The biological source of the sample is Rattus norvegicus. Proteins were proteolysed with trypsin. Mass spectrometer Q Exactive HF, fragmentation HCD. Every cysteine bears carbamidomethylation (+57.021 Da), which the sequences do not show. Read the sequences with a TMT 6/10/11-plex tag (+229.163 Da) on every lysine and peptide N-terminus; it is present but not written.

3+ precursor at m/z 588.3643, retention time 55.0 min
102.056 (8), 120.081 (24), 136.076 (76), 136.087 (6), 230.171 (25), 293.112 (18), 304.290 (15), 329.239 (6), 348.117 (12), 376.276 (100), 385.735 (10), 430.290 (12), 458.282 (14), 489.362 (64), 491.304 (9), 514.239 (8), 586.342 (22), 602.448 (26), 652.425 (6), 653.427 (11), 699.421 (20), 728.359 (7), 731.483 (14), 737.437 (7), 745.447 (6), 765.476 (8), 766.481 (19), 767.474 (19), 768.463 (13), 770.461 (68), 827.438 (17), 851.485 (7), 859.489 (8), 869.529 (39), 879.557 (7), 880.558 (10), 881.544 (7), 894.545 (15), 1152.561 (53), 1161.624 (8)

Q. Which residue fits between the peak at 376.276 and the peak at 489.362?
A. Taking the difference yields 113.086, in agreement with leucine or isoleucine (L/I), residue mass 113.084.

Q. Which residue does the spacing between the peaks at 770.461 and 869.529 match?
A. With a residue mass of 99.068, valine (V) matches the gap of 99.068.

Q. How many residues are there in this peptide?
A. Length: 12 residues.

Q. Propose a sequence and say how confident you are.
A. {"AGIDLAVYELLK": "near certain"}

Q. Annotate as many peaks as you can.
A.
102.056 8 immonium E
120.081 24 unknown
136.076 76 immonium Y
136.087 6 unknown
230.171 25 cleaved tag
293.112 18 int. YE
304.290 15 unknown
329.239 6 unknown
348.117 12 unknown
376.276 100 y1
385.735 10 unknown
430.290 12 unknown
458.282 14 unknown
489.362 64 y2
491.304 9 unknown
514.239 8 unknown
586.342 22 b4
602.448 26 y3
652.425 6 unknown
653.427 11 unknown
699.421 20 b5
728.359 7 unknown
731.483 14 y4
737.437 7 unknown
745.447 6 unknown
765.476 8 unknown
766.481 19 unknown
767.474 19 unknown
768.463 13 unknown
770.461 68 b6
827.438 17 unknown
851.485 7 unknown
859.489 8 unknown
869.529 39 b7
879.557 7 unknown
880.558 10 unknown
881.544 7 unknown
894.545 15 y5
1152.561 53 unknown
1161.624 8 b9

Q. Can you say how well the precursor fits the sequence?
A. A theoretical m/z of 588.3621 puts the error at +3.7 ppm.

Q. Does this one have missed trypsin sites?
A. No, none.